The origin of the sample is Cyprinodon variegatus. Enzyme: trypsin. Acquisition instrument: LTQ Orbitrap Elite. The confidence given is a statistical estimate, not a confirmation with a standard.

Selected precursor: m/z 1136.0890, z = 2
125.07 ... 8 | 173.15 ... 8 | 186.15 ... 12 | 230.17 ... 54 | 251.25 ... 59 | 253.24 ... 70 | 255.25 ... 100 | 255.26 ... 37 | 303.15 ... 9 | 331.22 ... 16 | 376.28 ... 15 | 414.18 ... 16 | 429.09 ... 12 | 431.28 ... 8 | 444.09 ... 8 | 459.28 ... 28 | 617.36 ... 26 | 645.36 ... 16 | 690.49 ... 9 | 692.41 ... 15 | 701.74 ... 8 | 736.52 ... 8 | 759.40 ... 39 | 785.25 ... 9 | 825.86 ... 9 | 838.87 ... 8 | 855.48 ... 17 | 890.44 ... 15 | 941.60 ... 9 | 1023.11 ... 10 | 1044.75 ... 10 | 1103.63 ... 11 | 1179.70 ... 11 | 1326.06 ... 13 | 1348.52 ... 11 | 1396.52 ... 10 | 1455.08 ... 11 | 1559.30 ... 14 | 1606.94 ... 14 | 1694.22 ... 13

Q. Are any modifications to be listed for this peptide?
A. Yes (a TMT 6/10/11-plex tag on the N-terminus and a TMT 6/10/11-plex tag on K16).

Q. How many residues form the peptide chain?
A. The peptide is 16 residues long.

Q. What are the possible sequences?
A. {"[TMT6plex]-TAGWNMPMGQIYSQTK[TMT6plex]": "99%"}

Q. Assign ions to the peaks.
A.
| m/z | ion |
|---|---|
| 230.17 | tag ion |
| 331.22 | b1 |
| 376.28 | y1 |
| 414.18 | int PMGQ |
| 431.28 | a3 |
| 459.28 | b3 |
| 617.36 | a4 |
| 645.36 | b4 |
| 692.41 | y4 |
| 759.40 | b5 |
| 855.48 | y5 |
| 890.44 | b6 |

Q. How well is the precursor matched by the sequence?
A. The error is +1.8 ppm relative to the theoretical m/z of 1136.0869.

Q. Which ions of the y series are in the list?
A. y1, y4 and y5.